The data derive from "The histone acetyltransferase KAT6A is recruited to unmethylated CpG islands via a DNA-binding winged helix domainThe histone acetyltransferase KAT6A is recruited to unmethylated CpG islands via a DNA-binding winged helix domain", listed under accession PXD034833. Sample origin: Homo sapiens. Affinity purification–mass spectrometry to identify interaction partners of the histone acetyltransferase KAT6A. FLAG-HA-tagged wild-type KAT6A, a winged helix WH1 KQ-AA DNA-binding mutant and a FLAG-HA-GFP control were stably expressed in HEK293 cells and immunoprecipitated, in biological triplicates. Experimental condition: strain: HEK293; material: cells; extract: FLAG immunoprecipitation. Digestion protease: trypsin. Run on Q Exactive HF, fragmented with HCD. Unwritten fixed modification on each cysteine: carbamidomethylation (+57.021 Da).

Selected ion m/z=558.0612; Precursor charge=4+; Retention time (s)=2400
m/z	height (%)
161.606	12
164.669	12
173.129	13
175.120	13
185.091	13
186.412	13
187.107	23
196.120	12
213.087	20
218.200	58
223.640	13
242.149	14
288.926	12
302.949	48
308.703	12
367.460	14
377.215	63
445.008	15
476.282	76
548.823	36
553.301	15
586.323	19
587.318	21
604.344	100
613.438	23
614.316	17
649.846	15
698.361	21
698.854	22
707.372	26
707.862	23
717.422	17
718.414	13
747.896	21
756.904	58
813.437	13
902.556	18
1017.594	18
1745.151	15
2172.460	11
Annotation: y1 = 175.12; internal-PS = 185.09; a2 = 187.11; internal-IQ = 242.15; y3 = 377.22; y4 = 476.28; y5-H2O = 586.32; y5-NH3 = 587.32; y5 = 604.34; b11^2 = 614.32; b13-H2O^2 = 698.36; b13-NH3^2 = 698.85; b13^2 = 707.37; y6 = 717.42; b14-H2O^2 = 747.90; b14^2 = 756.90; b15^2 = 813.44
Proposed sequence: DVSKEKKPSNNVSVIQVTTR (prob. 90%)
Precursor error: +1.4 ppm
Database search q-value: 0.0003
Protein: RE1-silencing transcription factor (REST, Q13127)
Species: Homo sapiens
Observed mass: 2228.216 Da
Order not shown by the fragments: D1-N11, V12-S13